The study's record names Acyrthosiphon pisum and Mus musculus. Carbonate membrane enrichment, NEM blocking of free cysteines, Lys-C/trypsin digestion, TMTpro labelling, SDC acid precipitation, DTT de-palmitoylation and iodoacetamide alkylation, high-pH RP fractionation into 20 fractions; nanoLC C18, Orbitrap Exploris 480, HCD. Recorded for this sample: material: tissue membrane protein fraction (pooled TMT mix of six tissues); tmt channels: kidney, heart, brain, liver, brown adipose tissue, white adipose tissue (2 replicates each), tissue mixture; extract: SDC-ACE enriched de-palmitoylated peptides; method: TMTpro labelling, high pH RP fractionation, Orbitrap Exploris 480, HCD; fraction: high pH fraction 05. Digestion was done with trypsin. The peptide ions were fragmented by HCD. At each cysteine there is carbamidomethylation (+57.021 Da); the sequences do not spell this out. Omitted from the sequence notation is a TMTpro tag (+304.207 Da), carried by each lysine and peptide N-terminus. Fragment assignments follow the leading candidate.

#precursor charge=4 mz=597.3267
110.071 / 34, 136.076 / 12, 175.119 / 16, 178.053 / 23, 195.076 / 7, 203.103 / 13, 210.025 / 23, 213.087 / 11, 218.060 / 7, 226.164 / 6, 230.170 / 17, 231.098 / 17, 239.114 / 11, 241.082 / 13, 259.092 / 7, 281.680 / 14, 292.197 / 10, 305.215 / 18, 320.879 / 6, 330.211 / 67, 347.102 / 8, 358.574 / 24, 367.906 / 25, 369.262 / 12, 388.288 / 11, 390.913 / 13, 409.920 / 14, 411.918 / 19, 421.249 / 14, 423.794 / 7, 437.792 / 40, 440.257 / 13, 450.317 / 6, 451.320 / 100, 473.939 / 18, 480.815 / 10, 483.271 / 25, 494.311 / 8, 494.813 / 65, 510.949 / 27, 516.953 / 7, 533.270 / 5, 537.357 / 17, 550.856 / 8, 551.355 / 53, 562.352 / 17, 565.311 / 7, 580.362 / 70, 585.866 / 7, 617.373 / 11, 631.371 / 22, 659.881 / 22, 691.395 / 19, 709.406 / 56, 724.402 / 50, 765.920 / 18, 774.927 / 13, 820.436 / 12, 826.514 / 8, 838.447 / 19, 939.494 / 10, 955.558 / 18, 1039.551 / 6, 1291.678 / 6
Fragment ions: {"451.320": "y1 +K", "226.164": "y1^2+", "580.362": "y2 +E", "709.406": "y3 +E", "838.447": "y4 +E", "939.494": "y5 +T", "369.262": "b1^2+ +K", "437.792": "b2^2+ +H", "292.197": "b2^3+", "494.813": "b3^2+ +N", "330.211": "b3^3+", "551.355": "b4^2+ +L", "367.906": "b4^3+", "631.371": "b5^2+ +C", "421.249": "b5^3+", "659.881": "b6^2+ +G", "440.257": "b6^3+", "724.402": "b7^2+ +E", "483.271": "b7^3+", "774.927": "b8^2+ +T", "516.953": "b8^3+", "562.352": "y2-18", "281.680": "y2-18^2+", "691.395": "y3-18", "820.436": "y4-18", "765.920": "b8-18^2+", "203.103": "int(ET-28)", "213.087": "int(ET-18)", "218.060": "int(CG)", "231.098": "int(ET)", "241.082": "int(EE-18)", "259.092": "int(EE)", "347.102": "int(CGE)", "110.071": "imm. H", "305.215": "whole tag"}
Possible sequences:
- KHNLCGETEEEK (prob. 99%)
Molecular formula: C83[13C]21H171N21[15N]6O33S | Precursor mass error: -0.1 ppm | Bond coverage: 11 of 11 | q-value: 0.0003 | Source protein: Glutathione S-transferase Mu 4 (Gstm4, Q8R5I6) | Location: 83-94 | Organism: Mus musculus | Neutral mass: 2385.278 Da